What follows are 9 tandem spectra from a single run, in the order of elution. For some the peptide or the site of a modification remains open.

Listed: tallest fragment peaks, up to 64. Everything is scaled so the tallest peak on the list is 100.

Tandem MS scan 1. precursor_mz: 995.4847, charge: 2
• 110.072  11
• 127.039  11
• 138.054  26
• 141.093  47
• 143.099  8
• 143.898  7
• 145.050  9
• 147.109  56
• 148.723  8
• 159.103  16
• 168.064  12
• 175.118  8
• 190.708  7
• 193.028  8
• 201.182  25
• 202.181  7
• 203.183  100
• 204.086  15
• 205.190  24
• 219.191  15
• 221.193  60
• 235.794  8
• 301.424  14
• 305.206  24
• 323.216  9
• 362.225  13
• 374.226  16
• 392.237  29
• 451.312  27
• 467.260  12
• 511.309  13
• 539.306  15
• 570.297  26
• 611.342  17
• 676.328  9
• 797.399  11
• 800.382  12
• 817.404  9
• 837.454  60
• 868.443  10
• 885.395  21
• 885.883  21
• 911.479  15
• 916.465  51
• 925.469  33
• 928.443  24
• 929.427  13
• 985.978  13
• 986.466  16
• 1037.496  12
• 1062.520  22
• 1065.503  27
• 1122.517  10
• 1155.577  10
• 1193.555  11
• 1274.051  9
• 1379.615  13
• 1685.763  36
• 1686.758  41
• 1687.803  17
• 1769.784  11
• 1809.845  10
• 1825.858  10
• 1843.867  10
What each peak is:
* 451.312 = y1 +K[+304.2054]
* 611.342 = y2 +C[+57.0215]
* 797.399 = y4 +GE
* 868.443 = y5 +A
* 925.469 = y6 +G
* 1062.520 = y7 +H
* 392.237 = b1 +[+304.2054]-S
* 539.306 = b2 +F
* 800.382 = b4 +TC[+57.0215]
* 928.443 = b5 +Q
* 1065.503 = b6 +H
* 1122.517 = b7 +G
* 1193.555 = b8 +A
* 1379.615 = b10 +GE
* 511.309 = a2
* 1037.496 = a6
* 986.466 = precursor-H2O++
* 110.072 = imm(H)
Plausible peptides: {"[+304.2054]-SFTC[+57.0215]QHGAGEC[+57.0215]K[+304.2054]": "very high"}
Specificity: one end was not made by the enzyme | Stretches of unproven order: T3-C4, G9-E10

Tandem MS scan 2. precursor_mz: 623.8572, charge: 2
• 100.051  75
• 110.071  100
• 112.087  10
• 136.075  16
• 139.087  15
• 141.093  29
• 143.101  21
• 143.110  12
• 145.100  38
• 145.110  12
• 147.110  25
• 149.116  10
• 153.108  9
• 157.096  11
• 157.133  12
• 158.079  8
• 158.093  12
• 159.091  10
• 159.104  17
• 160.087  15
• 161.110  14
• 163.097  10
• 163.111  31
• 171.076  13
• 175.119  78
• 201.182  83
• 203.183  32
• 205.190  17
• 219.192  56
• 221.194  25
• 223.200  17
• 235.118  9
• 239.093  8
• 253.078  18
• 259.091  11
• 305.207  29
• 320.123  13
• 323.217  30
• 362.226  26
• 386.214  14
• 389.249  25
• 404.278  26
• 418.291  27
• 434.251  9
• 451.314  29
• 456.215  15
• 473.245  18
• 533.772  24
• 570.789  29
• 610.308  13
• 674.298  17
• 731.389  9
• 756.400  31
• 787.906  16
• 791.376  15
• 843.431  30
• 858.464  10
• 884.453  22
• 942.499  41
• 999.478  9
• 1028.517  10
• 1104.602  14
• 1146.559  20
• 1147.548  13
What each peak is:
* 175.119 = y1 +R
* 389.249 = y3 +LT
* 843.431 = y8
* 404.278 = b1 +[+304.2054]-V
* 858.464 = b6
* 158.093 = y1-NH3
* 112.087 = imm(R-NH3)
Plausible peptides: {"[+304.2054]-VGNAPDLTR": "very low"}

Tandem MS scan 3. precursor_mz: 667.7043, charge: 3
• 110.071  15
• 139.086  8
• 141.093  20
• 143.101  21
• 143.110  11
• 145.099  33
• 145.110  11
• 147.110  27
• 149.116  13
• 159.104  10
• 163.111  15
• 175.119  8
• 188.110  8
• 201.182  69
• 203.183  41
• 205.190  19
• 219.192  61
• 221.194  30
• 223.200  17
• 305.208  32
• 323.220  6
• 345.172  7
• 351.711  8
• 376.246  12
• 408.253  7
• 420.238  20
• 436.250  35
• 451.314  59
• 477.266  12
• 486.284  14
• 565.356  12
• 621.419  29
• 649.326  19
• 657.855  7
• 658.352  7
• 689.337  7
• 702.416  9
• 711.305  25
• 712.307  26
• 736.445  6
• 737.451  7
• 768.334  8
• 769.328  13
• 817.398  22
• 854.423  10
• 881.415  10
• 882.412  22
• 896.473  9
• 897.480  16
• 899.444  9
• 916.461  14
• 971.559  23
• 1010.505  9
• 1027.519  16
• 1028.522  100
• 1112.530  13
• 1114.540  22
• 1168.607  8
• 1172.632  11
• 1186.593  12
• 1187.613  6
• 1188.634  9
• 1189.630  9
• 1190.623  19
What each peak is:
* 451.314 = y1 +K[+304.2054]
* 565.356 = y2 +N
* 702.416 = y3 +H
* 351.711 = y3++
* 971.559 = y6 +PAT
* 486.284 = y6++
* 420.238 = b1 +[+304.2054]-N[+0.9840]
* 477.266 = b2 +G
* 689.337 = b4 +PD
* 817.398 = b5 +Q
* 916.461 = b6 +V
* 899.444 = b6-NH3
* 110.071 = imm(H)
* 305.208 = tag ion
Plausible peptides: {"[+304.2054]-N[+0.9840]GPDQVLPATHNK[+304.2054] picked at isotope +1": "high"}
Stretches of unproven order: P3-D4, P8-T10

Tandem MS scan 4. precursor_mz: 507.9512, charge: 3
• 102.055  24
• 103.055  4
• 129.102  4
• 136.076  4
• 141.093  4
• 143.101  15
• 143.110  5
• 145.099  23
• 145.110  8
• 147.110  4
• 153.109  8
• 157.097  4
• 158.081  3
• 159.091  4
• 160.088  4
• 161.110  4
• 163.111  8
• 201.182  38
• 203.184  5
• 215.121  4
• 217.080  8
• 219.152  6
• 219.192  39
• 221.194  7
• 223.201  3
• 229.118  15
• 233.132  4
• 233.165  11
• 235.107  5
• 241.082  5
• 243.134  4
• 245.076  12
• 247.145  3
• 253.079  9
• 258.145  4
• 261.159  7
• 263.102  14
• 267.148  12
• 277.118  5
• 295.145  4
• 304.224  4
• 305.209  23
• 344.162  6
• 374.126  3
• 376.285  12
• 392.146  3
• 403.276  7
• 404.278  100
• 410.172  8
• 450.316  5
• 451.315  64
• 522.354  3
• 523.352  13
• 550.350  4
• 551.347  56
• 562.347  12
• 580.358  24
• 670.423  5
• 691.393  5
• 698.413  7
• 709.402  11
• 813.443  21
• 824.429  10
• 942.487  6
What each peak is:
* 451.315 = y1 +K[+304.2054]
* 580.358 = y2 +E
* 709.402 = y3 +E
* 824.429 = y4 +D
* 404.278 = b1 +[+304.2054]-V
* 551.347 = b2 +F
* 698.413 = b3 +F
* 813.443 = b4 +D
* 942.487 = b5 +E
* 562.347 = y2-H2O
* 691.393 = y3-H2O
* 376.285 = a1
* 523.352 = a2
* 670.423 = a3
* 217.080 = int DE-CO
* 235.107 = int FD-CO
* 245.076 = int DE
* 263.102 = int FD
* 267.148 = int FF-CO
* 295.145 = int FF
* 392.146 = int FDE
* 410.172 = int FFD
* 102.055 = imm(E)
* 305.209 = tag ion
Plausible peptides: {"[+304.2054]-VFFDEEK[+304.2054]": "low", "[+304.2054]-VFFEDEK[+304.2054]": "very low"}

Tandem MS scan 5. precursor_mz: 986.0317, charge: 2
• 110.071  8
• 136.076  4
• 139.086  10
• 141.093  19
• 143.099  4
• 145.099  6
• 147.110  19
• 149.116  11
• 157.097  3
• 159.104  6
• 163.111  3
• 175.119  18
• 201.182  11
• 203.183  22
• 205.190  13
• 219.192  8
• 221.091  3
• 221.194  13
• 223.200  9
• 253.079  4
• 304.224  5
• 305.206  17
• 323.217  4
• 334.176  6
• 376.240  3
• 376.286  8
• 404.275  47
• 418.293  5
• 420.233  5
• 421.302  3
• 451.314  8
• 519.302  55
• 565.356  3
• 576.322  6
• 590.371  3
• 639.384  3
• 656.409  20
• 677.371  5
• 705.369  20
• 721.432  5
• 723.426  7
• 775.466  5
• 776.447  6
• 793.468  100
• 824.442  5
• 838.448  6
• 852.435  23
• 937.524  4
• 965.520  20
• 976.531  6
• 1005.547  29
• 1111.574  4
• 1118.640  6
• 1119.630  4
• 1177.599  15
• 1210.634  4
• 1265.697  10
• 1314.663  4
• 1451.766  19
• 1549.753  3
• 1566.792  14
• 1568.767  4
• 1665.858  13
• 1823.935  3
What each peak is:
* 175.119 = y1 +R
* 656.409 = y6
* 793.468 = y7 +H
* 1005.547 = y9 +PD
* 1118.640 = y10 +L
* 1265.697 = y11 +F
* 1451.766 = y13 +GE
* 1566.792 = y14 +D
* 404.275 = b1 +[+304.2054]-V
* 519.302 = b2 +D
* 576.322 = b3 +G
* 705.369 = b4 +E
* 852.435 = b5 +F
* 965.520 = b6 +L
* 1177.599 = b8 +PD
* 1314.663 = b9 +H
* 639.384 = y6-NH3
* 775.466 = y7-H2O
* 776.447 = y7-NH3
* 1549.753 = y14-NH3
* 376.286 = a1
* 677.371 = a4
* 824.442 = a5
* 937.524 = a6
* 976.531 = precursor-H2O++
* 110.071 = imm(H)
Plausible peptides: {"[+304.2054]-VDGEFLPDHPATLVR picked at isotope +1": "very high"}
Stretches of unproven order: P7-D8, P10-V14

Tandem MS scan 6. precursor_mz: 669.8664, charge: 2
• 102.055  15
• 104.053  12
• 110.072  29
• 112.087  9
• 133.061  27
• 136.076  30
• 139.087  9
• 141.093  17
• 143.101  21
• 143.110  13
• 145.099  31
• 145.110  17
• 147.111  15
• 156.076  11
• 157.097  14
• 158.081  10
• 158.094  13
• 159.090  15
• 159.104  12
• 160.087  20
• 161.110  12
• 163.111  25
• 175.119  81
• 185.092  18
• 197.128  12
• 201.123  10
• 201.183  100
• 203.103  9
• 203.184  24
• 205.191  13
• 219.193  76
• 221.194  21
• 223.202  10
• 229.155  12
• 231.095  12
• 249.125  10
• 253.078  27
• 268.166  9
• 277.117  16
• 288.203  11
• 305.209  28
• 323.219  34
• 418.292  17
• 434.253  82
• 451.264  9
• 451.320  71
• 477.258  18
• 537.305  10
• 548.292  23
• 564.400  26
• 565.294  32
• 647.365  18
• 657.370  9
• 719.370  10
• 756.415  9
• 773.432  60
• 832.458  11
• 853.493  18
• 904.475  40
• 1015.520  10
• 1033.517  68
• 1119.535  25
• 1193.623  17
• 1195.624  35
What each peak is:
* 175.119 = y1 +R
* 288.203 = y2 +L
* 773.432 = y7
* 904.475 = y8 +M
* 434.253 = b1 +[+304.2054]-E
* 565.294 = b2 +M
* 719.370 = b4 +PG
* 832.458 = b5 +L
* 158.094 = y1-NH3
* 756.415 = y7-NH3
* 537.305 = a2
* 268.166 = int PGL
* 102.055 = imm(E)
* 104.053 = imm(M)
* 112.087 = imm(R-NH3)
Plausible peptides: {"[+304.2054]-EMPGLMSLR picked at isotope +1": "very high"}
Stretches of unproven order: P3-G4, M6-S7

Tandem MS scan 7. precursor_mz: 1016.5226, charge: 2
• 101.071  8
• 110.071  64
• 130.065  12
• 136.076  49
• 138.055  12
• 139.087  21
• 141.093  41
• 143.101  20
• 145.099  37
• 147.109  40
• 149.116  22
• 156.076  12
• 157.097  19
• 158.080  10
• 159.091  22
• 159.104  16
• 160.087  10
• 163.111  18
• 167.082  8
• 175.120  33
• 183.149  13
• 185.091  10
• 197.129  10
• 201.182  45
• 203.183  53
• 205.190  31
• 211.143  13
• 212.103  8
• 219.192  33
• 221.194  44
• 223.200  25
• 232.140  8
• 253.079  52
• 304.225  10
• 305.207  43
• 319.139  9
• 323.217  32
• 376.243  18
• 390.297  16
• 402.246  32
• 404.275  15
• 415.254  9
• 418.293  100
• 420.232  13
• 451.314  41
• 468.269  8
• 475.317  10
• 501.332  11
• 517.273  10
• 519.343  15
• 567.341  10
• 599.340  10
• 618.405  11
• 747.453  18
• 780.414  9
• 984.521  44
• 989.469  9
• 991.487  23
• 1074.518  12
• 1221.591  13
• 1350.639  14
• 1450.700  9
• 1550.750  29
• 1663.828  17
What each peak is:
* 175.120 = y1 +R
* 402.246 = y3 +QV
* 517.273 = y4 +D
* 991.487 = y8
* 418.293 = b1 +[+304.2054]-I
* 519.343 = b2 +T
* 618.405 = b3 +V
* 747.453 = b4 +E
* 1074.518 = y9-CH4SO
* 1221.591 = y10-CH4SO
* 1550.750 = y13-CH4SO
* 501.332 = b2-H2O
* 390.297 = a1
* 984.521 = precursor-CH4SO++
* 101.071 = imm(Q)
Plausible peptides: {"[+304.2054]-ITVEFM[+15.9949]PTFEDQVR": "very high"}
Specificity: one end was not made by the enzyme | Stretches of unproven order: F5-M6, P7-E10, Q12-V13

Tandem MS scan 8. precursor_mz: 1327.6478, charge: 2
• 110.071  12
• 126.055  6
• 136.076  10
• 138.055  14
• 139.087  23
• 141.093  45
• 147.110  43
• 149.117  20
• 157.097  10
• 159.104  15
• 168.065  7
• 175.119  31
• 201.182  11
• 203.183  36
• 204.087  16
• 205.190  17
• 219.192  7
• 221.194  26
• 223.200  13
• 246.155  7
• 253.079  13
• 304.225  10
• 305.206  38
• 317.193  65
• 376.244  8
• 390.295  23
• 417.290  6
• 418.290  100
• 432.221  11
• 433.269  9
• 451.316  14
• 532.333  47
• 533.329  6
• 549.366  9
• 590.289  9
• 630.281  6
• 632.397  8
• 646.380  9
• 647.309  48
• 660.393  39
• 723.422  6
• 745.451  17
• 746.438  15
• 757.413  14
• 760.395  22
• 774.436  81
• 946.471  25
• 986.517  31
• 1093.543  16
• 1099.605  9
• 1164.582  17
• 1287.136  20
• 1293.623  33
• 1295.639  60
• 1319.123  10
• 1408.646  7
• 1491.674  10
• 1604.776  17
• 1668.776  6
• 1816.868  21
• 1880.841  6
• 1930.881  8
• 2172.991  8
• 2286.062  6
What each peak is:
* 175.119 = y1 +R
* 246.155 = y2 +A
* 317.193 = y3 +A
* 432.221 = y4 +D
* 590.289 = y6 +GT
* 647.309 = y7 +G
* 760.395 = y8 +I
* 946.471 = y9 +W
* 1093.543 = y10 +F
* 1164.582 = y11 +A
* 1293.623 = y12 +E
* 1408.646 = y13 +D
* 1668.776 = y15 +LM[+15.9949]
* 1880.841 = y17 +PD
* 418.290 = b1 +[+304.2054]-I
* 532.333 = b2 +N
* 660.393 = b3 +Q
* 774.436 = b4 +N
* 986.517 = b6 +PD
* 1099.605 = b7 +L
* 630.281 = y7-NH3
* 1604.776 = y15-CH4SO
* 1930.881 = y18-CH4SO
* 2172.991 = y20-CH4SO
* 757.413 = b4-NH3
* 390.295 = a1
* 632.397 = a3
* 1295.639 = precursor-CH4SO++
* 1319.123 = precursor-NH3++
Plausible peptides: {"[+304.2054]-INQNPDLM[+15.9949]DEAFWIGGTDAAR": "very high"}
Specificity: one end was not made by the enzyme | Stretches of unproven order: P5-D6, G16-T17

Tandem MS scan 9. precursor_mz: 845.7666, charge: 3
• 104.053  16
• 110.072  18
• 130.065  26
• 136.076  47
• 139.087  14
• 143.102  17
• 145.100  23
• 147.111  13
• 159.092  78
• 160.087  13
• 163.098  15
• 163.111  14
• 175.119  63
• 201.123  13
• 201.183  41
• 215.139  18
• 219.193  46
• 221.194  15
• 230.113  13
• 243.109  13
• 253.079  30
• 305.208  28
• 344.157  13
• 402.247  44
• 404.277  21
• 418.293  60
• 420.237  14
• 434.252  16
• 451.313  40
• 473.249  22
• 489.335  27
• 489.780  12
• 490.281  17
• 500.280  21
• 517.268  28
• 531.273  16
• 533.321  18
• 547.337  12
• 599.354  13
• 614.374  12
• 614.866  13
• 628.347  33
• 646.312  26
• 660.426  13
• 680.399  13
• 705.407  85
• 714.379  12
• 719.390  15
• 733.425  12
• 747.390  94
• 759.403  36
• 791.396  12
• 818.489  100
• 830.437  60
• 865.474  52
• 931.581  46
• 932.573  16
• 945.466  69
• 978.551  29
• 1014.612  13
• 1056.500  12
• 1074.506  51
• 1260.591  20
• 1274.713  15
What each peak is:
* 175.119 = y1 +R
* 402.247 = y3 +LN
* 517.268 = y4 +D
* 646.312 = y5 +E
* 759.403 = y6 +L
* 830.437 = y7 +A
* 945.466 = y8 +N[+0.9840]
* 1074.506 = y9 +E
* 1260.591 = y10 +W
* 418.293 = b1 +[+304.2054]-L
* 489.335 = b2 +A
* 705.407 = b4 +SE
* 818.489 = b5 +I
* 931.581 = b6 +L
* 1274.713 = b9 +TQN
* 1056.500 = y9-H2O
* 1014.612 = b7-H2O
* 215.139 = int LT
* 230.113 = int TQ
* 243.109 = int QN
* 344.157 = int TQN
* 159.092 = imm(W)
Plausible peptides: {"[+304.2054]-LASEILTQNWEN[+0.9840]ALEDLNR picked at isotope +1": "low", "[+304.2054]-LASEILTQN[+0.9840]WEN[+0.9840]ALEDLNR": "very low", "[+304.2054]-LASEILTQ[+0.9840]NWEN[+0.9840]ALEDLNR": "very low"}

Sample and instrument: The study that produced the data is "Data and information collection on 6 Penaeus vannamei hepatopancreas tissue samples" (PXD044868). The sample derives from Penaeus vannamei. Recorded for this sample: material: hepatopancreas; treatment: white spot syndrome virus infection; time: 12 h post infection. Proteolytic enzyme: trypsin. Data acquired on Q Exactive HF.